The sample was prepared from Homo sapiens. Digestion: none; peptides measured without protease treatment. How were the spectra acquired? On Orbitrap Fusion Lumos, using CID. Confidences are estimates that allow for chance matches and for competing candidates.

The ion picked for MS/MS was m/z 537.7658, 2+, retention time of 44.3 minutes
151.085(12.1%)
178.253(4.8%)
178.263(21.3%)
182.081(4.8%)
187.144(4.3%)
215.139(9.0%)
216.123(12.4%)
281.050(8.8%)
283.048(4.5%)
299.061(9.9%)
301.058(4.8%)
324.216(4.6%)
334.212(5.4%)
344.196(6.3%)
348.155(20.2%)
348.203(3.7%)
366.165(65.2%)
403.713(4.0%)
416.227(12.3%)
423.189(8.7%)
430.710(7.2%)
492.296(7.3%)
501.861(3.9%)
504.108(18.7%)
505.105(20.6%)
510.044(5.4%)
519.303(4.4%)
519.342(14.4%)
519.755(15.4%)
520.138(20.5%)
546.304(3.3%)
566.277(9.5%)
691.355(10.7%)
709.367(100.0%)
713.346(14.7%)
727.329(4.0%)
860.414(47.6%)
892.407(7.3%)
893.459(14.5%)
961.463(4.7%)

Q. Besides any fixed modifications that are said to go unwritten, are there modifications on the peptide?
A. No modifications to list.

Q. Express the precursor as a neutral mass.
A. 1073.517 Da, i.e. (m/z − 1.00728) × 2.

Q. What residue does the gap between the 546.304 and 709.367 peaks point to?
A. Difference 163.063, in line with tyrosine (Y) (residue mass 163.063).

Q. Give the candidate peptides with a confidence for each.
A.
1. HPIPTYPSY	99%

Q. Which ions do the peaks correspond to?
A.
182.081,y1
366.165,y3
727.329,y6
348.203,b3
546.304,b5
709.367,b6
403.713,b7(2+)
893.459,b8
348.155,y3-H2O
691.355,b6-H2O

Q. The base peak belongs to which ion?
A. The annotation at m/z 709.367 is b6, which stands for the first 6 residues (HPIPTY), charge 1+.

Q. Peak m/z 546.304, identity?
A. Peak at m/z 546.304, assigned b5: the first 5 residues (HPIPT), charge 1+.